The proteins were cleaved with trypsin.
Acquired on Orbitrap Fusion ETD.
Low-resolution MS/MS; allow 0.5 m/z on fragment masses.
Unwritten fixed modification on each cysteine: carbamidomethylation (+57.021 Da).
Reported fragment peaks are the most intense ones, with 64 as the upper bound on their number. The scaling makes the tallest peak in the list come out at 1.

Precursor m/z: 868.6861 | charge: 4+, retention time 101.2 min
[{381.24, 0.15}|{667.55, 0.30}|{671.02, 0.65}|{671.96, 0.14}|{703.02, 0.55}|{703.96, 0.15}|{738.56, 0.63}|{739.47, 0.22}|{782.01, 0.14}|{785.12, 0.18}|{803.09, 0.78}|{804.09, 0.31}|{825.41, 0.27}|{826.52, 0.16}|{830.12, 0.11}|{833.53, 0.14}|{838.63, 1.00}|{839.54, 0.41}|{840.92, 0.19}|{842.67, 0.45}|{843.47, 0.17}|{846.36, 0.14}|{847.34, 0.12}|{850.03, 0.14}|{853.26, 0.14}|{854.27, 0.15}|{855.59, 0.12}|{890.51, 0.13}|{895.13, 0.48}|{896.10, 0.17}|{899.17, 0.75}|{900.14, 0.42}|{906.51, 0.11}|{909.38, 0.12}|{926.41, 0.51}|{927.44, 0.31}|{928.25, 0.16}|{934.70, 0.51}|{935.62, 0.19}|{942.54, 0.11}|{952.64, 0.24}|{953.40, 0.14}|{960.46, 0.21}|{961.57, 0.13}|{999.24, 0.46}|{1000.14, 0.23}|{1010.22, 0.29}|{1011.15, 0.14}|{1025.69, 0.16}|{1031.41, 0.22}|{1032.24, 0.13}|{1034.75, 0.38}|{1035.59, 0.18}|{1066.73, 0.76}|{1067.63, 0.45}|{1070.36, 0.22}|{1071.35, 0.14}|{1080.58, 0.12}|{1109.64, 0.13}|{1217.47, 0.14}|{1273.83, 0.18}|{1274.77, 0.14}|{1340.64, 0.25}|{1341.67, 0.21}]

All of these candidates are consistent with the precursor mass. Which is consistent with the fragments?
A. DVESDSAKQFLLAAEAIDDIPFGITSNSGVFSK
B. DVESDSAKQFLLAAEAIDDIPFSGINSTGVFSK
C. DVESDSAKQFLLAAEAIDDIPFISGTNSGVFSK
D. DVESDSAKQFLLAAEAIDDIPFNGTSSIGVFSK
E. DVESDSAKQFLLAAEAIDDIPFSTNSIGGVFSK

A. Matches among the b and y ions: 25 for A, 22 for B, 23 for C, 22 for D and 21 for E.

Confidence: secure, 99%
Fragment assignments:
y3+	381.24
b12++	667.55
y13++	671.02
b13++	703.02
y7+ or b14++	738.56
y15++	785.12
b15++	803.09
y8+	825.41
y8+ iso1	826.52
b16++	838.63
y16++	842.67
b17++	895.13
y17++	899.17
y9-NH3+	909.38
y9+	926.41
y9+ iso1	927.44
y18++	934.70
b18++	952.64
b9+	960.46
b9+ iso1	961.57
y19++	999.24
b19++	1010.22
y20++	1034.75
b20++	1066.73
y21++	1070.36
b23++	1217.47
b24++	1273.83
y13+	1340.64
y13+ iso1	1341.67